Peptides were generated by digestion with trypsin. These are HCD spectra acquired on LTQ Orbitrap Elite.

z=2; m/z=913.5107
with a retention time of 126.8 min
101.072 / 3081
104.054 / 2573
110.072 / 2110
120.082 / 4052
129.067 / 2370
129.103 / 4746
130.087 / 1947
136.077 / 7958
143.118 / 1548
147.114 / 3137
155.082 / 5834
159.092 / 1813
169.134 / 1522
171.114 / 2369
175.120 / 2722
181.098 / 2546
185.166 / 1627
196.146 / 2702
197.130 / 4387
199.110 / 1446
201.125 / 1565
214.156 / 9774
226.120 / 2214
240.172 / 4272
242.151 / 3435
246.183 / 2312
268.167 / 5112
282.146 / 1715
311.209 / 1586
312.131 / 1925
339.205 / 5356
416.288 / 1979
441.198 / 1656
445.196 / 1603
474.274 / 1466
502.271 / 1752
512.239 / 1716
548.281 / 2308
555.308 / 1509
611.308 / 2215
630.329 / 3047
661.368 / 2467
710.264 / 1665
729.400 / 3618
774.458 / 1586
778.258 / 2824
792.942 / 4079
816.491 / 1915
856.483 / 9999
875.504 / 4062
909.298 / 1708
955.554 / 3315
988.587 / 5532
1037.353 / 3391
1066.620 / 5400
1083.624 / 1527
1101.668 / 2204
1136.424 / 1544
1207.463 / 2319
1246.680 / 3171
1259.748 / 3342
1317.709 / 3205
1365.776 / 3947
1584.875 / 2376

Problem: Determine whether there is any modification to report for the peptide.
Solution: Negative.

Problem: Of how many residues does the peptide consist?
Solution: A total of 17 residues.

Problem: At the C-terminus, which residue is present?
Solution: That is lysine (K).

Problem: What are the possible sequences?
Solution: QIPGIAYQVPDIDAVVK (highly likely)

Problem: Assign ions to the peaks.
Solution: {"147.114": "y1 +K", "246.183": "y2 +V", "416.288": "y4 +AV", "856.483": "y8", "955.554": "y9 +V", "1083.624": "y10 +Q", "1246.680": "y11 +Y", "1317.709": "y12 +A", "1584.875": "y15 +PGI", "792.942": "y15 2+", "242.151": "b2 +QI", "339.205": "b3 +P", "129.103": "y1-H2O", "130.087": "y1-NH3", "101.072": "a1", "214.156": "a2", "311.209": "a3", "268.167": "internal IPG", "441.198": "internal PDID", "502.271": "internal PGIAY", "512.239": "internal PDIDA", "611.308": "internal PDIDAV", "630.329": "internal PGIAYQ", "136.077": "imm. Y"}

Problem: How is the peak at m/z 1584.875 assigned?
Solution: At m/z 1584.875 the ion is y15, which denotes the last 15 residues (PGIAYQVPDIDAVVK), charge 1+.

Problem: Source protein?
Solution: Flavin adenine dinucleotide transporter (FLC1, A0A1D8PJ45), residues 122 to 138.

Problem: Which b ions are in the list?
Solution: b2 and b3.